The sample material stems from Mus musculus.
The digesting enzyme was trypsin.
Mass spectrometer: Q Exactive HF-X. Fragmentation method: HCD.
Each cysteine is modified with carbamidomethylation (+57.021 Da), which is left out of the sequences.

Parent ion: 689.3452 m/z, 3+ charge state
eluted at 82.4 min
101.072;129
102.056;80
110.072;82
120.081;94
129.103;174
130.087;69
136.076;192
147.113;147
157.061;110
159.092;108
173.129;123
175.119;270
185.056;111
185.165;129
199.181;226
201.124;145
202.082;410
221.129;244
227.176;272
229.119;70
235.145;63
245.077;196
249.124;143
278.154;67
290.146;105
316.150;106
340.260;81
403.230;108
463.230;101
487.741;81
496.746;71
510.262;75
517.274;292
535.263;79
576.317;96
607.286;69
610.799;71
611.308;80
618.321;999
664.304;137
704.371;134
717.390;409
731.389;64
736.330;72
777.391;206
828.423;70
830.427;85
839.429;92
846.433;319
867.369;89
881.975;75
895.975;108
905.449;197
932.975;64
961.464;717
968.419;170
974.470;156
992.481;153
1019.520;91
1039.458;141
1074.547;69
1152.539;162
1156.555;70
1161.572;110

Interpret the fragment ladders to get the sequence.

Since the precursor at m/z 689.3452 has charge 3+, its neutral mass is 2065.014 Da.

Take water plus a proton (19.018) as the start and read the y series from the C-terminus:
y1 175.119: +156.101 = R
y2 290.146: +115.027 = D
y3 403.230: +113.084 = L/I
y4 517.274: +114.044 = N
y5 618.321: +101.047 = T
y6 717.390: +99.069 = V
y7 846.433: +129.043 = E
y8 961.464: +115.031 = D
y9 1074.547: +113.083 = L/I
y10 1161.572: +87.025 = S
Whole peptide (MH+) minus the last y ion: 904.45 = a stretch of undetermined residues

b series, N-terminal end first, starting from the mass of a proton (1.007):
b2 202.082: +201.075 = a gap, perhaps N + S
b ion 535.263: +333.181 = a stretch of undetermined residues
b ion 664.304: +129.041 = E
b ion 777.391: +113.087 = L/I
b ion 905.449: +128.058 = Q
b ion 992.481: +87.032 = S

Combined: <201.075><333.181>ELQSLDEVTNLDR. These steps give only the mass of each gap. L stands for leucine or isoleucine, which have the same mass.

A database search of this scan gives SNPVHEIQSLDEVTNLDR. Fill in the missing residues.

SN accounts for the 201.075 gap (calc. 201.075).
PVH accounts for the 333.181 gap (calc. 333.180).
Its calculated mass is 2065.008 Da, and the precursor gives 2065.014.

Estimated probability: 0.99
Peak identities: 175.119: y1 +R | 290.146: y2 +D | 403.230: y3 +L | 517.274: y4 +N | 618.321: y5 +T | 717.390: y6 +V | 846.433: y7 +E | 961.464: y8 +D | 1074.547: y9 +L | 1161.572: y10 +S | 932.975: y16++ | 202.082: b2 +SN | 535.263: b5 +PVH | 664.304: b6 +E | 777.391: b7 +I | 905.449: b8 +Q | 992.481: b9 +S | 496.746: b9++ | 610.799: b11++ +LD | 828.423: y7-H2O | 185.056: b2-NH3 | 974.470: b9-H2O | 487.741: b9-H2O++ | 173.129: internal SL-CO | 201.124: internal SL | 229.119: internal LD | 245.077: internal DE | 316.150: internal SLD | 463.230: internal PVHE | 576.317: internal PVHEI | 704.371: internal PVHEIQ | 101.072: immonium Q | 102.056: immonium E | 110.072: immonium H